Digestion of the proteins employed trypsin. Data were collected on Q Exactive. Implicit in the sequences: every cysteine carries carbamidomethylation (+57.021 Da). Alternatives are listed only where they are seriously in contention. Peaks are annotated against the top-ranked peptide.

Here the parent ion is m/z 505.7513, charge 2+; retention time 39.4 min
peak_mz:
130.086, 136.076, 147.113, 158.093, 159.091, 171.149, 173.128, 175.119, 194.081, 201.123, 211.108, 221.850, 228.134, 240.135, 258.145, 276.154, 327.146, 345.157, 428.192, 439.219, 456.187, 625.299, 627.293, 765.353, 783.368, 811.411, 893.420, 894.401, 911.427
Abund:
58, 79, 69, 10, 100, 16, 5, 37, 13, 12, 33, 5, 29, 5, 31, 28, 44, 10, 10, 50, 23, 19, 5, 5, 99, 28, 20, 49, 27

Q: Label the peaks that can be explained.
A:
y1-17 130.09
imm Y 136.08
y1 147.11
imm W 159.09
b2-17 211.11
b2 228.13
y2-18 258.15
y2 276.15
internal GTW-18 327.15
internal GTW 345.16
y3 439.22
y4 625.30
y6-18 765.35
y6 783.37
y7-18 893.42
y7-17 894.40
y7 911.43

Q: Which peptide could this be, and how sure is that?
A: VQGTWYQ[+0.9840]K [confident, 99%]

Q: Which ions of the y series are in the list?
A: y1, y2, y3, y4, y6 and y7.

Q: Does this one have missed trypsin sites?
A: None present.

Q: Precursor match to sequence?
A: The error is +1.1 ppm, given a calculated m/z of 505.7507.